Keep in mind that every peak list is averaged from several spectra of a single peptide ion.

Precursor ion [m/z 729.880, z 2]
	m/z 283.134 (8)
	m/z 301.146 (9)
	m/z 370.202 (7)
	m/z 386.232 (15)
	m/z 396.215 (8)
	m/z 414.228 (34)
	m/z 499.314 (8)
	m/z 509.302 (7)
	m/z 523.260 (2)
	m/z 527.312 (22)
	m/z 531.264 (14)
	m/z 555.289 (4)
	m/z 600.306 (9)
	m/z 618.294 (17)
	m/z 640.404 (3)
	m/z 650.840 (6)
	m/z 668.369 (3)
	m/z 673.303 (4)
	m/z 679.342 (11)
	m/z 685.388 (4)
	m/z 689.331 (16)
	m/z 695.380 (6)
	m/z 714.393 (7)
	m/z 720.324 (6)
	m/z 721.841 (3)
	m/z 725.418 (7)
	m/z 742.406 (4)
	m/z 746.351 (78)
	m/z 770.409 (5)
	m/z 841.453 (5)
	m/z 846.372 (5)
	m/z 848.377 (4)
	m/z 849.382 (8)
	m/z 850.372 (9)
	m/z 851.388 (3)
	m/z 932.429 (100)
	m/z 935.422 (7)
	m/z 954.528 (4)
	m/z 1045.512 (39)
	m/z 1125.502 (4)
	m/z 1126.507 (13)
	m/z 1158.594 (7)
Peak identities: [(531.26, "y4"), (618.29, "y5"), (689.33, "y6"), (746.35, "y7"), (932.43, "y8"), (1045.51, "y9"), (523.26, "y9²⁺"), (1158.59, "y10"), (301.15, "b4"), (414.23, "b5"), (527.31, "b6"), (770.41, "b8"), (841.45, "b9"), (283.13, "b4-H2O"), (396.22, "b5-H2O"), (509.30, "b6-H2O"), (695.38, "b7-H2O"), (386.23, "a5"), (499.31, "a6"), (742.41, "a8")]
First choice: GATALIWGASPQMR
ID confidence: 0.99
Monoisotopic mass: 1457.7449 Da
Intensity explained: 76%
Bond coverage: 7 of 13

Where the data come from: In terms of species, the sample is from Zea mays. The experiment used CID for fragmentation.